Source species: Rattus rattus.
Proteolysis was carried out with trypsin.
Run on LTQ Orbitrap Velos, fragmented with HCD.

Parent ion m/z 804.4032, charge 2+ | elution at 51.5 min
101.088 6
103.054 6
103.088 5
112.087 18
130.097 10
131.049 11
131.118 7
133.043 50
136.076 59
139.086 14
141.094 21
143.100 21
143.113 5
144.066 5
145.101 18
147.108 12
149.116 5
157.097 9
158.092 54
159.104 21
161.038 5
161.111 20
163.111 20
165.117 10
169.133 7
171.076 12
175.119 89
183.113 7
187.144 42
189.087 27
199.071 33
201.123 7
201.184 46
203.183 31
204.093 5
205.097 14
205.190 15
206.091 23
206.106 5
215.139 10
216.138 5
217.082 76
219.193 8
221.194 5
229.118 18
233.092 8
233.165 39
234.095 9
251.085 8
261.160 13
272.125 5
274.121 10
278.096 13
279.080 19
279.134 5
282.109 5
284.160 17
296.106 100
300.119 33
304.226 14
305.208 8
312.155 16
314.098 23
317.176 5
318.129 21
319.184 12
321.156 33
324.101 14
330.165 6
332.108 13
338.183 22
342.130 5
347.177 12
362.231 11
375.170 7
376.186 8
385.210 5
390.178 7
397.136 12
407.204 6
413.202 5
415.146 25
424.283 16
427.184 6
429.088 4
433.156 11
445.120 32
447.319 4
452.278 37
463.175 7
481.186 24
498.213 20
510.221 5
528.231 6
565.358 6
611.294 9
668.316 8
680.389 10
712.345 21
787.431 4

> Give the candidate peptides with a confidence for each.
- [iTRAQ8plex]-FLDTDTIC[Carbamidomethyl]YR (prob. 99%)

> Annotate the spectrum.
| m/z | ion |
|---|---|
| 175.119 | y1+ |
| 338.183 | y2+ |
| 498.213 | y3+ |
| 611.294 | y4+ |
| 712.345 | y5+ |
| 452.278 | b1+ |
| 565.358 | b2+ |
| 680.389 | b3+ |
| 158.092 | y1-NH3+ |
| 321.156 | y2-NH3+ |
| 481.186 | y3-NH3+ |
| 424.283 | a1+ |
| 300.119 | internal TDT-H2O |
| 312.155 | internal LDT-H2O |
| 314.098 | internal DTD-H2O |
| 318.129 | internal TDT |
| 330.165 | internal LDT |
| 332.108 | internal DTD |
| 375.170 | internal TIC[Carbamidomethyl] |
| 433.156 | internal DTDT |
| 112.087 | immonium R-NH3 |
| 133.043 | immonium C(cam) |
| 136.076 | immonium Y |
| 305.208 | whole tag |

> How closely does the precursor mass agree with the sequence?
From the calculated m/z, 804.4057, an error of -3.1 ppm follows.

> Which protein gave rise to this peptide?
ATP synthase mitochondrial F1 complex assembly factor 2 (Atpaf2, A0ABK0LH14, Rattus norvegicus), residues 270 to 279.

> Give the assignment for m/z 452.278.
Identity of m/z 452.278: b1+ - the first residue (F), charge 1+.